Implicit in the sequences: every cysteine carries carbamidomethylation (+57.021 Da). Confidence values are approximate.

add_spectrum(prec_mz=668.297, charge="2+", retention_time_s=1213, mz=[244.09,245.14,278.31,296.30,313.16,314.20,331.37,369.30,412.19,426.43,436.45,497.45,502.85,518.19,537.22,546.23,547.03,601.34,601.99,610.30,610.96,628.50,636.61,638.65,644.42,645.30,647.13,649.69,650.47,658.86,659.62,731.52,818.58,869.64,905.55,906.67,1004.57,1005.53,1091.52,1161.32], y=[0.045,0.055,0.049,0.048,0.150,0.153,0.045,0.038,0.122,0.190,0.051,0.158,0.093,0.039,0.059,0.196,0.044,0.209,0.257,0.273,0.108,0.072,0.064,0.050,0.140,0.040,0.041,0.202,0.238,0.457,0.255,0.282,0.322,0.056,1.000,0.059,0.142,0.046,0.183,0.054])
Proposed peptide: DQ(+0.98)SVSSSFAGGHR
Estimated confidence: 60%
Other contenders: DQSVSSSFAGGHR selected as M+1 (prob. 35%)
Either deamidation, or the instrument picked a heavier isotope.
Neutral mass: 1334.579 Da
Marked peaks for the first candidate:
369.30,y3
426.43,y4
497.45,y5
644.42,y6
731.52,y7
818.58,y8
905.55,y9
1004.57,y10
502.85,y10(2+)
1091.52,y11
610.96,y12(2+)
245.14,b2
518.19,b5
601.99,y12-H2O(2+)
314.20,b3-H2O
658.86,precursor-H2O(2+)
645.30,y6 isotope
906.67,y9 isotope
1005.53,y10 isotope

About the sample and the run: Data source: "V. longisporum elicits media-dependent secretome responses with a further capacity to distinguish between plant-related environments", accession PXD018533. Origin (species): Verticillium longisporum. The peptides come from proteins digested with trypsin. Run on LTQ Orbitrap Velos, fragmented with CID. Expect fragment mass errors of up to 0.5 m/z.